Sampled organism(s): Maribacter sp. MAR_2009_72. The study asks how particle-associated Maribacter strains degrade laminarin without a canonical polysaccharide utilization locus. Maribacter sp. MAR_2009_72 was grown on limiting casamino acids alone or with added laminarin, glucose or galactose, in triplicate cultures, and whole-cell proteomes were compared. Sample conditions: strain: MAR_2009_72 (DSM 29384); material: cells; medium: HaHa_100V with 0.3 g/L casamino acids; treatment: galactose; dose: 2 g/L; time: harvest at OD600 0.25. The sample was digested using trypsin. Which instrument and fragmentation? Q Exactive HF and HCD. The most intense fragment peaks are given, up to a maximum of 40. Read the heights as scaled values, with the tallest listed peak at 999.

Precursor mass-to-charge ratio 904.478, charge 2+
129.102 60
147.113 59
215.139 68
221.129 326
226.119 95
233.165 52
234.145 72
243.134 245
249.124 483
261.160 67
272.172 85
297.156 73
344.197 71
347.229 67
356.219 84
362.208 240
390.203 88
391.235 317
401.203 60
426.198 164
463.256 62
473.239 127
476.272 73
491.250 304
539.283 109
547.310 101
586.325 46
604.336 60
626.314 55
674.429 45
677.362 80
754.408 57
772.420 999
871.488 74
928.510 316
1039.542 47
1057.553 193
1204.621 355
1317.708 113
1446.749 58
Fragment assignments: [(772.420, "y7"), (249.124, "b2"), (1204.621, "y11"), (221.129, "a2"), (928.510, "y9"), (491.250, "b4"), (243.134, "int(LE)"), (362.208, "b3"), (1057.553, "y10"), (426.198, "int(PQAE)"), (473.239, "b4-H2O"), (1317.708, "y12"), (539.283, "int(PQAEL)"), (547.310, "y5"), (226.119, "int(PQ)"), (390.203, "int(FLE)"), (356.219, "int(LEI)"), (871.488, "y8"), (476.272, "y4"), (297.156, "int(PQA)"), (234.145, "y2"), (344.197, "b3-H2O"), (215.139, "int(LE-CO)"), (347.229, "y3"), (261.160, "int(FL)"), (463.256, "a4"), (129.102, "y1-H2O"), (604.336, "b5"), (401.203, "int(AELS)"), (147.113, "y1"), (1446.749, "y13"), (754.408, "y7-H2O"), (626.314, "int(PQAELS)"), (233.165, "int(FL-CO)"), (1039.542, "y10-H2O"), (586.325, "b5-H2O")]
Rank 1: TFLEIFEGVPQAELSK (99%)
Modifications: none
Explained intensity: 91%
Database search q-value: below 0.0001
Neutral mass: 1806.941 Da